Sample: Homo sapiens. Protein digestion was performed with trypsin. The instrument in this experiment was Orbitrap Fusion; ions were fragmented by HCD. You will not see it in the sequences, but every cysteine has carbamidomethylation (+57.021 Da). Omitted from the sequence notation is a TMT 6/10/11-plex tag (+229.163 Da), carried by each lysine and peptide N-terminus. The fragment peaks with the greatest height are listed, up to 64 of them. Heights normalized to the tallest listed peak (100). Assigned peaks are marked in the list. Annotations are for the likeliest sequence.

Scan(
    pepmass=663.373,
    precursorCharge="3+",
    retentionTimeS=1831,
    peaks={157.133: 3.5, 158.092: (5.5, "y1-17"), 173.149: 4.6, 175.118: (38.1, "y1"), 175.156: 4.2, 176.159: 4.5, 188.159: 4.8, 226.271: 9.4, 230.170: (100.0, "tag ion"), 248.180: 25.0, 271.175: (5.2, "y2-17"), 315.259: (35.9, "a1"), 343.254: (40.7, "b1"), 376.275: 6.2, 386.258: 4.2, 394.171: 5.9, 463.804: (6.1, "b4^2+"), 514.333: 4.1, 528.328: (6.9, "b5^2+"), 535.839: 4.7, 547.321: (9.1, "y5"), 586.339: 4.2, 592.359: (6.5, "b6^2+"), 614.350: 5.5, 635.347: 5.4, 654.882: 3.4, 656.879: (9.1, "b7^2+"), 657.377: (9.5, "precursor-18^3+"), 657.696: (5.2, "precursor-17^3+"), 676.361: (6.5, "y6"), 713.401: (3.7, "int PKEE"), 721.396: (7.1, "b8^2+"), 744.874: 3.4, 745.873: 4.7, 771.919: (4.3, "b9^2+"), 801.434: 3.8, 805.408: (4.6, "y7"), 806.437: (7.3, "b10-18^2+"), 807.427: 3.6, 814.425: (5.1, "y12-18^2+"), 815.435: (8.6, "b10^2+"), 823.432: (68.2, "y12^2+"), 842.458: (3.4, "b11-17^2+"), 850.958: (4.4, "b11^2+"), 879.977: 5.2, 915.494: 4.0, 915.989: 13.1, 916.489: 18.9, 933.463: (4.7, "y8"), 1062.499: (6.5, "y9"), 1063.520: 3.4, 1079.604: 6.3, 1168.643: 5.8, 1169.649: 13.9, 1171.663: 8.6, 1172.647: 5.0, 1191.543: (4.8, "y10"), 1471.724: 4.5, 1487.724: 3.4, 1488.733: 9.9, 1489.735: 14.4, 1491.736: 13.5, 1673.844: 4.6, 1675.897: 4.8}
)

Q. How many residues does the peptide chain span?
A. Residue count: 13.

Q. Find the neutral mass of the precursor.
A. With 1.00728 as the proton mass, (m/z − 1.00728) × 3 = 1987.097 Da.

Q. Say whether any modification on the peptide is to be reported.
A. No reportable modification.

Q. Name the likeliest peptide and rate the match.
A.
1. IPKEEQEETSAIR: secure, 99%

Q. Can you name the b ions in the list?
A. b1, b4, b5, b6, b7, b8, b9, b10 and b11.

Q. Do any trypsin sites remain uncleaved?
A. Cleavage was missed after K3, for a total of 1.